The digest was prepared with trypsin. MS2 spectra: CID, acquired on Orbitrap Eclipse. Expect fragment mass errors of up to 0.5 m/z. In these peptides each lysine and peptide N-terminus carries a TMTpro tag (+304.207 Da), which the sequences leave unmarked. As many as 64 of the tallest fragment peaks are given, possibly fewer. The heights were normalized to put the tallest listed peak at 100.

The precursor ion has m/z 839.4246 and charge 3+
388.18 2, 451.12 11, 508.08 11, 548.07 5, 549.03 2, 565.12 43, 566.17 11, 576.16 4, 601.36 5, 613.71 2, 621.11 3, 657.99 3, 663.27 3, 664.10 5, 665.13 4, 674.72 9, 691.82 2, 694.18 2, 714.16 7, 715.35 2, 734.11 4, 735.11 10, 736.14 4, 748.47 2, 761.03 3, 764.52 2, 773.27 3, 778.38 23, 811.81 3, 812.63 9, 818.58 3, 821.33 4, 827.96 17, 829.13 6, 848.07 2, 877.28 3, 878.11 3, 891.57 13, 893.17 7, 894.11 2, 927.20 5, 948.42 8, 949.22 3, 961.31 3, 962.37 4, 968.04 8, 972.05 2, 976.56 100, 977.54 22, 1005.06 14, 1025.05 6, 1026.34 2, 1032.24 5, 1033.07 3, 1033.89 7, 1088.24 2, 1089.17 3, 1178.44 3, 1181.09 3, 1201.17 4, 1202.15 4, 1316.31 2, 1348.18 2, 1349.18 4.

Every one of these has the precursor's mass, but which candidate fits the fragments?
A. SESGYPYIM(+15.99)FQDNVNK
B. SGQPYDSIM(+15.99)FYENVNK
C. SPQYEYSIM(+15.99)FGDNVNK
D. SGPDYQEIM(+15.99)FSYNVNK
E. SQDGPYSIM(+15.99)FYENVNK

A fits best. Matched fragment ions of the b and y series: 12 for A, 5 for B, 6 for C, 4 for D and 4 for E.

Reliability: high
Fragment assignments:
976.56	b14++
565.12	y2
778.38	y4
827.96	b5
566.17	y2 isotope
451.12	y1
812.63	b11++
674.72	b9++
893.17	y5
829.13	b5 isotope
664.10	y3
548.07	y2-NH3
1088.24	b7
894.11	y5 isotope
549.03	y2-NH3 isotope